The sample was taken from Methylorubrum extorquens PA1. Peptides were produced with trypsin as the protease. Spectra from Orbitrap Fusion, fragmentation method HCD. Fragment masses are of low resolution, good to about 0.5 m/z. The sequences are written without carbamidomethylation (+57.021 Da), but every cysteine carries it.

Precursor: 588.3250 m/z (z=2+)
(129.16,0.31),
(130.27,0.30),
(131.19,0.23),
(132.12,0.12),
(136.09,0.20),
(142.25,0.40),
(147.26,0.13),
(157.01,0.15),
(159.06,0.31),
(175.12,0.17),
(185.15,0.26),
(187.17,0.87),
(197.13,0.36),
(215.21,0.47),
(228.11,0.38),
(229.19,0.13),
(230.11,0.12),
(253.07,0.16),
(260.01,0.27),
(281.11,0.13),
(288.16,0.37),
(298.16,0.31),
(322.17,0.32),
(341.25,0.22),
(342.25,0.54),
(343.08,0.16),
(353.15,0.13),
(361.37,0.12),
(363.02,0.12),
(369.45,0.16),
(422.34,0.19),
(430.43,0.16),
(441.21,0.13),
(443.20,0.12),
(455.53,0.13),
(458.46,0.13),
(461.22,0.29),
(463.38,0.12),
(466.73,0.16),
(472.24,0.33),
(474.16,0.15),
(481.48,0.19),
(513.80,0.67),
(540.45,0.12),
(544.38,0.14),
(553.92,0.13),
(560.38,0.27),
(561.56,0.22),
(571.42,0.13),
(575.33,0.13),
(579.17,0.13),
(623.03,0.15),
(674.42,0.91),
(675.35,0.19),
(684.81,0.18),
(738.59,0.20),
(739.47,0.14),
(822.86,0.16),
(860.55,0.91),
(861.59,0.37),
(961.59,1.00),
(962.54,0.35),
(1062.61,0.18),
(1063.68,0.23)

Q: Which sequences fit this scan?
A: ITTWNVNSIK
Confidence in the match: secure

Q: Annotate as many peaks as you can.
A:
129.16: y1-H2O
147.26: y1
159.06: imm. W
187.17: a2
197.13: b2-H2O
215.21: b2
288.16: a3
298.16: b3-H2O
461.22: y4
481.48: y8²⁺
560.38: y5
674.42: y6
675.35: y6 isotope
860.55: y7
861.59: y7 isotope
961.59: y8
962.54: y8 isotope
1062.61: y9

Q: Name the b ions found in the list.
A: b2.